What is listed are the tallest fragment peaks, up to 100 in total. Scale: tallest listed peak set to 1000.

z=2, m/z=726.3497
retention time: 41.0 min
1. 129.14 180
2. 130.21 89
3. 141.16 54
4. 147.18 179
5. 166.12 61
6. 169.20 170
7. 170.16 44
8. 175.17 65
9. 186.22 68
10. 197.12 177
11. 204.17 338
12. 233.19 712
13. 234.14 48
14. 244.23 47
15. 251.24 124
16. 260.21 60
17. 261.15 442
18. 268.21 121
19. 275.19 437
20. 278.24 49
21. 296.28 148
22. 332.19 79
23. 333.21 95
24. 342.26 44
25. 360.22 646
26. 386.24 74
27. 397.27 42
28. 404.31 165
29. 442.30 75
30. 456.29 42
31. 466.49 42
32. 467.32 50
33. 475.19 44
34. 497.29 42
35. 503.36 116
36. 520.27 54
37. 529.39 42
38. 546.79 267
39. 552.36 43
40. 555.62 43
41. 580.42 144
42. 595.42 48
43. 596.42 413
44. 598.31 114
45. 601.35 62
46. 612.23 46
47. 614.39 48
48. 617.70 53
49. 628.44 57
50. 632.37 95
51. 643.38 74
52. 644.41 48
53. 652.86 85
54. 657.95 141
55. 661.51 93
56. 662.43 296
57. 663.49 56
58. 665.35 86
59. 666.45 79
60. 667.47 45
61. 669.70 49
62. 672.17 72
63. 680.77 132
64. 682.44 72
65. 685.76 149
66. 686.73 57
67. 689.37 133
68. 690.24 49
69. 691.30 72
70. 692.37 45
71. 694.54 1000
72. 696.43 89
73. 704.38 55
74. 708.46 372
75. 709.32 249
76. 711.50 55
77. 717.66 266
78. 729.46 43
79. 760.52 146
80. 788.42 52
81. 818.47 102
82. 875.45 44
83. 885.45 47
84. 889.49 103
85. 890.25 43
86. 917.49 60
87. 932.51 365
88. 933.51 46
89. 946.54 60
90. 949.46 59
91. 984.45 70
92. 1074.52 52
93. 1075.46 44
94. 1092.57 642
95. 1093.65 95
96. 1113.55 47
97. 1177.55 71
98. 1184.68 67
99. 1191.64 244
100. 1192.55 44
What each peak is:
- y1, 147.18
- y2, 204.17
- y3, 275.19
- y4, 404.31
- y5, 503.36
- y6, 632.37
- y7, 760.52
- y8, 875.45
- y9, 932.51
- y10, 1092.57
- y10++, 546.79
- y11, 1191.64
- y11++, 596.42
- y12++, 652.86
- b2, 261.15
- b3, 360.22
- b4, 520.27
- b6, 692.37
- b8, 949.46
- b10, 1177.55
- y1-H2O, 129.14
- y2-H2O, 186.22
- y4-H2O, 386.24
- y6-H2O, 614.39
- y10-H2O, 1074.52
- b3-H2O, 342.26
- a2, 233.19
- a3, 332.19
- parent-H2O++, 717.66
- y9 isotope, 933.51
- y10 isotope, 1093.65
- y11 isotope, 1192.55
Possible sequences:
1) M[Oxidation]LVC[Carbamidomethyl]GDKEVEAGK | almost certain, 99%
Mods: oxidation on M1 and carbamidomethylation on C4
Monoisotopic mass: 1450.6796 Da
Precursor error: +3.6 ppm
Backbone bonds with an ion: 12 of 12
Cleavage: one end was not made by the enzyme

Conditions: The biological material was derived from Salmonella phage SPN3US. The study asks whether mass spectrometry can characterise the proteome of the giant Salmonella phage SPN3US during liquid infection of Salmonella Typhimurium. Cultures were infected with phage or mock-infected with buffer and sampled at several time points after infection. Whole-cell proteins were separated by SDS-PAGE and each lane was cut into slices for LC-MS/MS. Peptides were generated by digestion with trypsin. Instrument used: Orbitrap Fusion Lumos. Expect fragment mass errors of up to 0.5 m/z.